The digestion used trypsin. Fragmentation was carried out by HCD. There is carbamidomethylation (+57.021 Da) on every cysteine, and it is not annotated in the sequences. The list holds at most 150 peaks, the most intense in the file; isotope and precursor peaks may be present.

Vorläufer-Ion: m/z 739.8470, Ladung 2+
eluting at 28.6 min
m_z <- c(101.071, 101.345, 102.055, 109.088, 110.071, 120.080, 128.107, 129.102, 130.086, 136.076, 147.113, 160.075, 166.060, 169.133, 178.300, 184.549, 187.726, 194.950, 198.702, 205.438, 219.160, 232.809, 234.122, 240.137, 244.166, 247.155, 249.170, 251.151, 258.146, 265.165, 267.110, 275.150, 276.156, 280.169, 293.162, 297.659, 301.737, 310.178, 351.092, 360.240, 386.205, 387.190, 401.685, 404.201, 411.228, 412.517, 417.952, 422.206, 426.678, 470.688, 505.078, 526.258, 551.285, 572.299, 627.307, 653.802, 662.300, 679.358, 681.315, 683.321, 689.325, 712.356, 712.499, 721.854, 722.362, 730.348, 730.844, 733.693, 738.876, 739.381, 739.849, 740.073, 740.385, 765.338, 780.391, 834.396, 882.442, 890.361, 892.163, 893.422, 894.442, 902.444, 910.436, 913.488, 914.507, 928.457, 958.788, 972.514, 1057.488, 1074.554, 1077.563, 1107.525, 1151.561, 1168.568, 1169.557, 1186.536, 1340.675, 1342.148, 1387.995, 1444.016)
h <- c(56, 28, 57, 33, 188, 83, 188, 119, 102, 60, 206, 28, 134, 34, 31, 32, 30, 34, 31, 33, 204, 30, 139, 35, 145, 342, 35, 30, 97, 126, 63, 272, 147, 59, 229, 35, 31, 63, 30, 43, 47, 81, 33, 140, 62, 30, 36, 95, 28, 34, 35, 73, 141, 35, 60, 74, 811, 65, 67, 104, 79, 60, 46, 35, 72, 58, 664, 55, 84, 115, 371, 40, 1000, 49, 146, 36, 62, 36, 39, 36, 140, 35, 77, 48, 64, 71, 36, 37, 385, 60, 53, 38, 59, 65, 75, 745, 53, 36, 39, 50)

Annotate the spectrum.
y1 +K (147.113) | y4 +FQE (551.285) | y6 +TQ (780.391) | y7 +N (894.442) | y8 +Y (1057.488) | y9 +E (1186.536) | y10²⁺ +H (662.300) | b2 +(+42.01)-LH (293.162) | b3 +E (422.206) | y1-H2O (129.102) | y1-NH3 (130.086) | y2-H2O (258.146) | y3-H2O (386.205) | y3-NH3 (387.190) | y10-NH3²⁺ (653.802) | b2-H2O (275.150) | b3-H2O (404.201) | b5-H2O (681.315) | a1 (128.107) | a2 (265.165) | p-H2O²⁺ (730.844) | p²⁺ (739.849) | internal HE (267.110) | imm(Q) (101.071) | imm(E) (102.055) | imm(H) (110.071) | imm(F) (120.080) | imm(Y) (136.076)

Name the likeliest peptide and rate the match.
(+42.01)-LHEYNTQFQEK (very high, 99%)

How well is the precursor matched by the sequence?
Error in ppm: -2.9 (calculated m/z 739.8492).

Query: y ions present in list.
y1, y4, y6, y7, y8, y9 and y10.

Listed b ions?
b2 and b3.